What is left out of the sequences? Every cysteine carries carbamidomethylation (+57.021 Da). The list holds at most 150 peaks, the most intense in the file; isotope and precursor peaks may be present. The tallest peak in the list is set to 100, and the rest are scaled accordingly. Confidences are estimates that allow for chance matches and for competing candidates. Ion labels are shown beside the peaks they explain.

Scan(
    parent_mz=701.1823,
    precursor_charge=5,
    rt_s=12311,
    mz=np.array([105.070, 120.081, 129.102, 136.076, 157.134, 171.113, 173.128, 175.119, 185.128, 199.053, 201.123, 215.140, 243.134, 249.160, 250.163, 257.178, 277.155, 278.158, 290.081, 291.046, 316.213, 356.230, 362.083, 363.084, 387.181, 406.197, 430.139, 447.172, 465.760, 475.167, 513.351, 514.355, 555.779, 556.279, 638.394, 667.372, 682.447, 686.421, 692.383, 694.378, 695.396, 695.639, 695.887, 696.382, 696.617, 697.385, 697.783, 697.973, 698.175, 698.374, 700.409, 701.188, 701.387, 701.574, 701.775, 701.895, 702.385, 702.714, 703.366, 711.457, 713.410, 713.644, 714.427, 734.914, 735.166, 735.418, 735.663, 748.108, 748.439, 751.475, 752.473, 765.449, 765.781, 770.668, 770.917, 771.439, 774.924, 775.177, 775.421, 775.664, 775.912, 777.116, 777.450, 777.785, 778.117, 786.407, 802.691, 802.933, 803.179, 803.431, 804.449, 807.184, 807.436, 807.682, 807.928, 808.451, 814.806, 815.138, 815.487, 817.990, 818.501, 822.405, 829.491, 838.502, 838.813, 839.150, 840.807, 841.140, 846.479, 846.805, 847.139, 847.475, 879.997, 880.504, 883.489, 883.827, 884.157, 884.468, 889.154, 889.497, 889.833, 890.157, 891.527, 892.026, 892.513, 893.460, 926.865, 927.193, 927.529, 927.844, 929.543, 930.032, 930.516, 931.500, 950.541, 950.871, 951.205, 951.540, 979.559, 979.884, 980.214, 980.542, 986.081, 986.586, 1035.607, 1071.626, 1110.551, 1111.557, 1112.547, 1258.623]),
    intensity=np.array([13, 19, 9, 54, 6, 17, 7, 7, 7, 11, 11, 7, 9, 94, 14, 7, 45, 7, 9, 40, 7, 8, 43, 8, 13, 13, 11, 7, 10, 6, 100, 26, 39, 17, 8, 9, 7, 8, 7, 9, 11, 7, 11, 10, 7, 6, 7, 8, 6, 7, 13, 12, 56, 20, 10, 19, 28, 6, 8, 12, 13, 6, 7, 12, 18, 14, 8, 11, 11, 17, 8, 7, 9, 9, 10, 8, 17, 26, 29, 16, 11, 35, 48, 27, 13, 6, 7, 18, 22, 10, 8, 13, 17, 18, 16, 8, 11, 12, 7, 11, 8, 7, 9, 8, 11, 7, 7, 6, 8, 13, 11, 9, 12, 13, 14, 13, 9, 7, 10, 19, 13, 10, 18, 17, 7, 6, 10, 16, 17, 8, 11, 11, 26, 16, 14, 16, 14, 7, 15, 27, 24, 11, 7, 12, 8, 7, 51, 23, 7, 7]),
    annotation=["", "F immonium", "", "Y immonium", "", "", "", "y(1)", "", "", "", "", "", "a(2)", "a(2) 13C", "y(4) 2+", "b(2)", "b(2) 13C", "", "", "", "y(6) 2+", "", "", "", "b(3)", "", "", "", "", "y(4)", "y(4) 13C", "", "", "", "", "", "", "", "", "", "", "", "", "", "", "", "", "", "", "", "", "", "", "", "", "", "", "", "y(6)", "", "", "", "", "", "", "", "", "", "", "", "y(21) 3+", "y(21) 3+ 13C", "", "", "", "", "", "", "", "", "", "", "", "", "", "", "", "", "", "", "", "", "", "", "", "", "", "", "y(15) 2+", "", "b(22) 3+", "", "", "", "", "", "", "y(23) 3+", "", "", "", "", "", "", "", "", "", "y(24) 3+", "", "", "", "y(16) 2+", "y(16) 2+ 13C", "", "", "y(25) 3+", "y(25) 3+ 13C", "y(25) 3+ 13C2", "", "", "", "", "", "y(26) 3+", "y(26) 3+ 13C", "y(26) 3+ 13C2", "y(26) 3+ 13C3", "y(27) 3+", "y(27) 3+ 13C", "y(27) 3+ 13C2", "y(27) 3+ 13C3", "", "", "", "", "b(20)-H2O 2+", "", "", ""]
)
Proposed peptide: YLECSALQQDGVKEVFAEAVRAVLNPTPIKR (prob. 99%)
Modifications: only the fixed ones | Molecular formula: C155H253N43O47S | Calculated monoisotopic mass: 3500.8450 Da | Matched intensity: 32% | Backbone bonds with an ion: 14 of 30 | From protein: Rho-related GTP-binding protein RhoG (RHOG, P84095) | Residues: 154-184 | Organism: Homo sapiens | Precursor neutral mass: 3500.875 Da | Order not shown by the fragments: Y1-L2, Q9-D10, G11-V15, A17-A22, V23-N25, P26-T27, P28-K30

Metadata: The sample material stems from Homo sapiens. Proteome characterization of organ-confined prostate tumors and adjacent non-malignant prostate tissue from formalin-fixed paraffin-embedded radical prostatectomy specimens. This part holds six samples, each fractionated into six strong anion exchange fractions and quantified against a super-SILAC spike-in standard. Recorded for this sample: material: prostate tissue, FFPE radical prostatectomy; extract: whole cell protein extract, FASP digest; method: super-SILAC spike-in, SAX fractionation, Q Exactive. Digestion was done with trypsin. Which fragmentation method? HCD.